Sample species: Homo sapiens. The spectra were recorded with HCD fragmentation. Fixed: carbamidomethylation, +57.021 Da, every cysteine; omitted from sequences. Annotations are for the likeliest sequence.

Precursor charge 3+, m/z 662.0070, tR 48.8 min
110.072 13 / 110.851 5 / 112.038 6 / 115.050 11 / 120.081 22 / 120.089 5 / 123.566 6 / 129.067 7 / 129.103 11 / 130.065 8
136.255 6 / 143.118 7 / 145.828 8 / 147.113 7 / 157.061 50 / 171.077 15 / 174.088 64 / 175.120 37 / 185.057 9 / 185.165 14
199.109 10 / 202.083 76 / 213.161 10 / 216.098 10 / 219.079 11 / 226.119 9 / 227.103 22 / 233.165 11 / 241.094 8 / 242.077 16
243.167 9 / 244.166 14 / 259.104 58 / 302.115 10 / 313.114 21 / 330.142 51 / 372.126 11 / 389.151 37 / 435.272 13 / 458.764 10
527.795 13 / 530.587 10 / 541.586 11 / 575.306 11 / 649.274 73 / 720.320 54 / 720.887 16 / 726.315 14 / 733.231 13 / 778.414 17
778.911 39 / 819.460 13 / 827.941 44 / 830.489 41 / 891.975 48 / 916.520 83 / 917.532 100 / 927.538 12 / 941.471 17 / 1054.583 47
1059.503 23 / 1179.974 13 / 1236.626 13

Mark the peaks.
110.072: H immonium, 120.081: F immonium, 129.067: int. GA, 174.088: a2, 175.120: y1, 185.057: b2-NH3, 202.083: b2, 216.098: int. SGA, 226.119: int. PQ, 241.094: b3-H2O, 242.077: b3-NH3, 259.104: b3, 302.115: int. DW, 313.114: b4-NH3, 330.142: b4, 435.272: y3, 527.795: y9++, 720.887: y12++, 778.414: y13++, 827.941: y14++, 830.489: y7, 891.975: y16++, 917.532: y8, 1054.583: y9

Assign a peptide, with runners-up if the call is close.
1. NSGAVDWTVHSGPQLLFR (0.99)

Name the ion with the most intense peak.
m/z: 917.532 | Ion: y8 | Description: the last 8 residues (SGPQLLFR), charge 1+